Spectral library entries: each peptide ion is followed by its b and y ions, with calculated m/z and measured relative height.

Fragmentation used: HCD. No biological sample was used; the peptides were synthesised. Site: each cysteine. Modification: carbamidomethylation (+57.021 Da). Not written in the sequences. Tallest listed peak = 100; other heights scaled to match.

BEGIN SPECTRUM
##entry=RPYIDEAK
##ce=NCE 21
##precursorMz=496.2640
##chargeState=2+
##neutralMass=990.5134
mz	Abundance	ion
147.113	40	y1
218.150	61	y2
347.193	71	y3
645.336	100	b5
774.378	78	b6
845.415	41	b7
END SPECTRUM

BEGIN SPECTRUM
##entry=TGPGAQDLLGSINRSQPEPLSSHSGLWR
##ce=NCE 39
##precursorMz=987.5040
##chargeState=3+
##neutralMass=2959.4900
mz	Abundance	ion
159.076	10	b2
175.119	74	y1
256.129	6	b3
313.151	16	b4
361.198	15	y2
384.188	18	b5
465.233	7	y8++
474.282	5	y3
512.246	5	b6
521.775	4	y9++
531.304	21	y4
570.301	16	y10++
618.336	32	y5
627.273	6	b7
683.349	5	y12++
755.395	23	y6
842.427	22	y7
868.945	6	y15++
925.966	9	y16++
929.459	38	y8
982.508	11	y17++
1026.025	14	y18++
1042.543	13	y9
1054.535	84	y19++
1110.579	4	b12
1111.077	49	y20++
1139.596	100	y10
1167.619	56	y21++
1225.133	36	y22++
1268.638	6	y11
1289.162	24	y23++
1324.681	13	y24++
1353.191	14	y25++
1365.691	61	y12
1493.750	5	y13
1580.782	15	y14
END SPECTRUM

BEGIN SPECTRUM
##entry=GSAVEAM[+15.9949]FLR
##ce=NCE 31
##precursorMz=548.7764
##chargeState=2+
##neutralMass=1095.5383
mz	Abundance	ion
145.061	5	b2
175.119	11	y1
216.098	17	b3
288.203	5	y2
315.166	8	b4
327.176	1	y5++
391.697	1	y6++
435.271	9	y3
441.231	8	y7++
444.209	2	b5
476.750	1	y8++
582.307	12	y4
653.344	49	y5
782.387	100	y6
881.455	25	y7
952.492	8	y8
END SPECTRUM

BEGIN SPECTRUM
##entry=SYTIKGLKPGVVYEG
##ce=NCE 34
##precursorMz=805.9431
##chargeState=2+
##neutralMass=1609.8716
mz	Abundance	ion
205.082	15	y2
251.103	84	b2
352.150	100	b3
368.145	21	y3
465.234	9	b4
566.282	18	y5
573.830	6	y11++
622.374	3	b12++
650.351	22	b6
680.895	6	y13++
703.906	6	b13++
720.356	47	y7
763.435	24	b7
768.427	5	b14++
848.451	17	y8
891.530	11	b8
961.535	5	y9
1018.557	33	y10
1144.672	9	b11
1146.652	32	y11
1243.741	16	b12
1259.736	7	y12
1360.783	4	y13
END SPECTRUM

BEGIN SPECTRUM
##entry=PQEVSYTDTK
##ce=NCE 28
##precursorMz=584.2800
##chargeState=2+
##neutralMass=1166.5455
mz	Abundance	ion
147.113	16	y1
226.119	92	b2
248.160	75	y2
355.161	48	b3
363.187	8	y3
454.230	25	b4
464.235	12	y4
535.754	11	y9++
541.262	8	b5
627.298	12	y5
704.325	5	b6
714.330	48	y6
805.373	4	b7
813.399	37	y7
920.400	30	b8
942.441	100	y8
1021.447	3	b9
1070.500	28	y9
END SPECTRUM